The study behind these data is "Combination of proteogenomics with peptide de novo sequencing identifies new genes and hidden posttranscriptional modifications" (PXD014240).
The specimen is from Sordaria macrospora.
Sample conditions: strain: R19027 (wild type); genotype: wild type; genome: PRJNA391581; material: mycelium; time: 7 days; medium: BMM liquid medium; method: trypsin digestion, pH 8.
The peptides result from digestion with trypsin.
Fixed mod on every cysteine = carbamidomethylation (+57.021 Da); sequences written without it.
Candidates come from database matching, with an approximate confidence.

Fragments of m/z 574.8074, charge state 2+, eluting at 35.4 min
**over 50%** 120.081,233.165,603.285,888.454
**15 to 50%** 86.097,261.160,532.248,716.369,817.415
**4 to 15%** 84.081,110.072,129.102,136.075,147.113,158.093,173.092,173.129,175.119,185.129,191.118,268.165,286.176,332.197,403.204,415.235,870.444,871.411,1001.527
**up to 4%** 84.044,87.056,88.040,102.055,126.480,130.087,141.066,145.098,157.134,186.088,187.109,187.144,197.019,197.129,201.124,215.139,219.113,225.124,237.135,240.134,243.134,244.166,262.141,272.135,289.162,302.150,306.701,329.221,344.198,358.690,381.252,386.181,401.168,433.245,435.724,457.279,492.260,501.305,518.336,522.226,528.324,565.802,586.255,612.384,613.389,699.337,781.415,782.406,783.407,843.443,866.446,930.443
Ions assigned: 175.119: y1, 289.162: y2, 403.204: y3, 532.248: y4, 603.285: y5, 716.369: y6, 358.690: y6 2+, 817.415: y7, 888.454: y8, 261.160: b2, 332.197: b3, 433.245: b4, 158.093: y1-NH3, 272.135: y2-NH3, 386.181: y3-NH3, 586.255: y5-NH3, 699.337: y6-NH3, 870.444: y8-H2O, 435.724: y8-H2O 2+, 415.235: b4-H2O, 528.324: b5-H2O, 233.165: a2, 565.802: p-H2O 2+, 145.098: int(AT-CO), 157.134: int(LA-CO), 173.092: int(AT), 185.129: int(LA), 187.144: int(TL-CO), 197.129: int(TL-H2O), 215.139: int(TL), 268.165: int(LAT-H2O), 286.176: int(LAT), 84.044: immonium E-H2O, 86.097: immonium L/I, 87.056: immonium N, 102.055: immonium E, 120.081: immonium F
Peptide candidates:
1. FLATLAENNR | confident, 99%
Monoisotopic mass: 1147.5986 Da | Explained intensity: 85% | Backbone bonds with an ion: 8 of 9 | Taxon: Sordaria macrospora | Order taken from the database: F1-L2